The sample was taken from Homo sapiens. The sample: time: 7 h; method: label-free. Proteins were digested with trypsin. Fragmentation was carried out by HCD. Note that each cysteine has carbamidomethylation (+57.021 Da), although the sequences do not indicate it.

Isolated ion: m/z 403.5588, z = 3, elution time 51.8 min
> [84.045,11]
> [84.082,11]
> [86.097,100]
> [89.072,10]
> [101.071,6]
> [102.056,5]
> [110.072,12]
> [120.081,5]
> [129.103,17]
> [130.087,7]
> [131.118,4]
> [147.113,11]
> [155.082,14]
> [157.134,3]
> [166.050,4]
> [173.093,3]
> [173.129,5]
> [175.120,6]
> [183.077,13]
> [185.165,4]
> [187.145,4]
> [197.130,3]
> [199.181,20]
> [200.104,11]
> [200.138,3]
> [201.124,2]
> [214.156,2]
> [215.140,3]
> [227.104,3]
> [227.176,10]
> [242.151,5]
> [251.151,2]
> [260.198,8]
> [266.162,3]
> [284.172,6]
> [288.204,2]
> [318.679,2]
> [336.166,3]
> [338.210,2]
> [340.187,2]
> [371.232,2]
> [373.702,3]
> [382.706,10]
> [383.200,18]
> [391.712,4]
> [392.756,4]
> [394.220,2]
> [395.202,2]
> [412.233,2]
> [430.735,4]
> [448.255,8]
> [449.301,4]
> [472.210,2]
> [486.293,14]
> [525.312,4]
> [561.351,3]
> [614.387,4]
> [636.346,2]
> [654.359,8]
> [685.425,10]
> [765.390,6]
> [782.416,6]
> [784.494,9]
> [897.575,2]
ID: EALIQELQHK
Match confidence: very strong, 99%
Other candidates: nothing close
Precursor error: -1.3 ppm; Matched intensity: 65%; Source protein: Kinesin-like protein KIF15 (KIF15, Q9NS87); Protein's organism: Homo sapiens
Ion assignments: imm. L/I 86.097; int. LI-28 199.181; y6-17^2 383.200; y1-18 129.103; b2-18 183.077; imm. H 110.072; imm. K-17 84.082; imm. E-18 84.045; y1 147.113; y6-18^2 382.706; int. LI 227.176; y5 654.359; y7^2 448.255; y1-17 130.087; y6-17 765.390; imm. Q 101.071; y6 782.416; y2 284.172; int. IQ 242.151; a1 102.056; y4 525.312; y6^2 391.712; a2 173.093; y2-18 266.162; y5-18 636.346; int. IQ-28 214.156; y3-17 395.202; y5-18^2 318.679; y3-18 394.220; y3 412.233
Further peaks fit a co-eluting peptide: AQILVAKPELK (3+, m/z 403.92): b2 200.104; y2 260.198; y4 486.293; y5 614.387; y6 685.425; y7 784.494; y8 897.575